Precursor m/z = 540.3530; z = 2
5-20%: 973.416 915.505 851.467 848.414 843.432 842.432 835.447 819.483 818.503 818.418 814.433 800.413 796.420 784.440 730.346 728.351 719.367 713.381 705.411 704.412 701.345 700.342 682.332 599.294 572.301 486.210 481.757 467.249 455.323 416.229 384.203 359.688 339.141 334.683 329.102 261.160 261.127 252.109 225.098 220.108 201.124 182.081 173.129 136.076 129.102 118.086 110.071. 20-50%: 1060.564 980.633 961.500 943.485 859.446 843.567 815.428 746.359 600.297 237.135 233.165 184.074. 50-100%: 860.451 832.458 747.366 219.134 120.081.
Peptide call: VHFIKPLLL [secure, 98%]
Modified residues: none
Formula: C55H90N12O10
Monoisotopic mass: 1078.6903 Da
Error: +1.1 ppm
Matched intensity: 15%
Backbone bonds with an ion: 4 of 8
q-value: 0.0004
Source protein: Protein THEMIS2 (THEMIS2, Q5TEJ8)
Location: 241-249
Labelled peaks:
110.071: imm(H)
120.081: imm(F)
237.135: b2
384.203: b3
455.323: y4
705.411: b6-NH3
843.567: y7
980.633: y8

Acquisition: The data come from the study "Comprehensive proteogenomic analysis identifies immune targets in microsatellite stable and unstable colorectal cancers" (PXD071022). The sample was obtained from Homo sapiens. No protease step here; the peptides were measured undigested. The mass spectrometer was Orbitrap Ascend.